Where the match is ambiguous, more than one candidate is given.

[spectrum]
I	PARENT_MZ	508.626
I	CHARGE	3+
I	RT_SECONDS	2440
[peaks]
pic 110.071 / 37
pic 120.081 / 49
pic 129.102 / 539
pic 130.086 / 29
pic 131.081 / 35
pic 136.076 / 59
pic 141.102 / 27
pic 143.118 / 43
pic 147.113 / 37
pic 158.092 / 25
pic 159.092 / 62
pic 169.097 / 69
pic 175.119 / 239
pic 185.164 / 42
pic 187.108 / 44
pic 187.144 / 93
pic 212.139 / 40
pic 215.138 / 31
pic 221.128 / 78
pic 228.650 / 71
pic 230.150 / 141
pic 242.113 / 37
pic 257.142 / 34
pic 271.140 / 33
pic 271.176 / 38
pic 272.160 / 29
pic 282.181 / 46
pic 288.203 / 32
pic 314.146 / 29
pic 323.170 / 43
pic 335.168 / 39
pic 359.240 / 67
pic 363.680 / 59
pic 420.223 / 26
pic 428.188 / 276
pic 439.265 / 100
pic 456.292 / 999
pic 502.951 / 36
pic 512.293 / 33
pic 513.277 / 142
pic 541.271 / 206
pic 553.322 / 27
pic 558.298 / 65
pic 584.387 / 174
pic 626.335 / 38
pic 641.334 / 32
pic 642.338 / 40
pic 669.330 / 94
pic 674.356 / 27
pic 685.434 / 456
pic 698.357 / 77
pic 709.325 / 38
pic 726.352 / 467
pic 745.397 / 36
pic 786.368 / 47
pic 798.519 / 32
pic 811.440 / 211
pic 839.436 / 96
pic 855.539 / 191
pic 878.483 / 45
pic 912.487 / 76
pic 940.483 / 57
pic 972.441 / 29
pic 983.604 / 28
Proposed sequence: (ac)-RDNIQGITKPAIR 99%
Theoretical neutral mass: 1522.8580 Da
Residues the ladder does not order: R1-D2
Matched peaks:
456.29 → y4
726.35 → b6
685.43 → y6
428.19 → b3
175.12 → y1
811.44 → a7
541.27 → b4
855.54 → y8
584.39 → y5
513.28 → a4
230.15 → internal TK
439.27 → y4-NH3
839.44 → b7
669.33 → b5
187.14 → internal IT-CO
698.36 → a6
912.49 → a8
228.65 → y4^2+
169.10 → internal PA
359.24 → y3
363.68 → b6^2+
940.48 → b8
282.18 → internal PAI
212.14 → internal TK-H2O
335.17 → b5^2+
709.33 → b6-NH3
271.18 → y2-NH3
502.95 → precursor-NH3^3+
271.14 → b4^2+
798.52 → y7
288.20 → y2
641.33 → a5
215.14 → internal IT
314.15 → b2
272.16 → internal GIT
983.60 → y9
141.10 → internal PA-CO
420.22 → b7^2+
158.09 → y1-NH3

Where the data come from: Sample from Homo sapiens. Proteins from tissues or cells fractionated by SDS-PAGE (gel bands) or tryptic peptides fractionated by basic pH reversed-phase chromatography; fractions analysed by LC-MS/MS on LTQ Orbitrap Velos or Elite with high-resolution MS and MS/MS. Conditions of this sample: clinical group: histologically normal; time: adult; material: gallbladder; extract: SDS-PAGE gel protein fractionation; method: gel fractionation, LTQ Orbitrap Elite; fraction: 23. Fragmented by HCD.